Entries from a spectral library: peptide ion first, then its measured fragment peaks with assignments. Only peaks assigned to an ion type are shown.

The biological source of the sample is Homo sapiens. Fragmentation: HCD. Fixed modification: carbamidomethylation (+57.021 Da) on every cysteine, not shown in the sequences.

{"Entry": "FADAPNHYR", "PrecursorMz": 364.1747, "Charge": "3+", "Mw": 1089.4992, "peaks": {"110.072": [10, "immonium H"],"112.087": [2, "immonium R-NH3"],"120.081": [100, "immonium F"],"136.076": [1, "immonium Y"],"157.109": [2, "y1-H2O"],"158.093": [4, "y1-NH3"],"159.077": [12, "internal AD-CO"],"175.120": [24, "y1"],"187.072": [11, "internal AD"],"191.118": [20, "a2"],"212.104": [6, "internal PN"],"219.114": [3, "b2"],"301.132": [1, "internal HY"],"321.158": [1, "y2-NH3"],"335.161": [4, "y5-NH3++"],"338.184": [12, "y2"],"343.672": [8, "y5++"],"379.192": [3, "y6++"],"475.243": [18, "y3"],"572.264": [4, "y4-NH3"],"589.287": [16, "y4"],"669.314": [4, "y5-NH3"],"686.339": [27, "y5"],"757.377": [4, "y6"]}}
How sure: 0.99